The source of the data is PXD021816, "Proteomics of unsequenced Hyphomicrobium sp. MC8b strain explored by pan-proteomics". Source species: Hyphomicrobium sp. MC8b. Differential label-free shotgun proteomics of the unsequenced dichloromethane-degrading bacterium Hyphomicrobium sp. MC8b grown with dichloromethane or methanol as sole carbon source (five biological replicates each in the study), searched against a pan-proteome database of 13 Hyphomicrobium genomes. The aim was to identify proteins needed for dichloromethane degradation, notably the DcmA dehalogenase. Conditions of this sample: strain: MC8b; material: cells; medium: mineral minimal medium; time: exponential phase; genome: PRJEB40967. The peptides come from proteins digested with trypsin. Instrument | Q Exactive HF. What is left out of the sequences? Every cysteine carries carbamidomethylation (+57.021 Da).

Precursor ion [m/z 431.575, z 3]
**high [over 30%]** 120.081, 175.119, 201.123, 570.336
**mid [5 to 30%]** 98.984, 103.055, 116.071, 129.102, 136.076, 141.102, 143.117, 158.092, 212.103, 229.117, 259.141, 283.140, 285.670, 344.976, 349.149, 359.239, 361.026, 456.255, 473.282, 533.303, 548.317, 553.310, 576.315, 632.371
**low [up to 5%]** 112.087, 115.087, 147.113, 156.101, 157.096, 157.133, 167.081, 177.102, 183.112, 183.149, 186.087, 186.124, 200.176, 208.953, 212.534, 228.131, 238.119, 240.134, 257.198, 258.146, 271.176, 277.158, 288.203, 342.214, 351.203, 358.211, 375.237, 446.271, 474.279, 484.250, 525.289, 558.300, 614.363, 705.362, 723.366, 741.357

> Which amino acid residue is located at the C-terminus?
Arginine (R)

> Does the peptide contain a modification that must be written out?
The answer is no.

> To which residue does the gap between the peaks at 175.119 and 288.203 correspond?
Gap: 113.084 | Match: leucine or isoleucine (L/I) | Residue mass: 113.084

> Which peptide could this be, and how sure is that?
KVGAYGFPNALR
Estimated confidence: confident

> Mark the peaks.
[(120.081, "Imm-F"), (570.336, "y5"), (175.119, "y1"), (473.282, "y4"), (129.102, "int VG-CO"), (136.076, "Imm-Y"), (285.670, "y5(2+)"), (283.140, "int PNA"), (212.103, "int PN"), (359.239, "y3"), (158.092, "y1-NH3"), (456.255, "y4-NH3"), (576.315, "b6"), (553.310, "y5-NH3"), (548.317, "a6"), (349.149, "int GAYG"), (277.158, "y5-NH3(2+)"), (271.176, "y2-NH3"), (257.198, "a3"), (558.300, "b6-H2O"), (288.203, "y2"), (112.087, "Imm-R-NH3"), (200.176, "a2"), (186.087, "int NA"), (157.096, "int VG"), (342.214, "y3-NH3")]